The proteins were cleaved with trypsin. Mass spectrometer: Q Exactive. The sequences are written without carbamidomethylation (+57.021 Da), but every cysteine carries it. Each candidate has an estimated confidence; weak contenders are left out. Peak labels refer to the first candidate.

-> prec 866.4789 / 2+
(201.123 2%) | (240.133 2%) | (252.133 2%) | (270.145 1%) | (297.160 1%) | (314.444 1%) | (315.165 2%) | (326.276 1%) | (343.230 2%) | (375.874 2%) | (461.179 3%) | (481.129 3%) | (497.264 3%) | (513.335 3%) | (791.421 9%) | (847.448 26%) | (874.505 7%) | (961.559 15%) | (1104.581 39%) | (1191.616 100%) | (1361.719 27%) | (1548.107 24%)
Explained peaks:
1191.616 y12+
1104.581 y11+
1361.719 y14+
847.448 y8+
201.123 b2+
240.133 b3-H2O+
315.165 internal SGLG
Candidate peptides:
1. LSGLGLSGSLGSQLDSLK: 0.90
Modified residues: none; Molecular formula: C74H130N20O27; Mass error: +1.0 ppm; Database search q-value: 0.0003; Precursor neutral mass: 1730.943 Da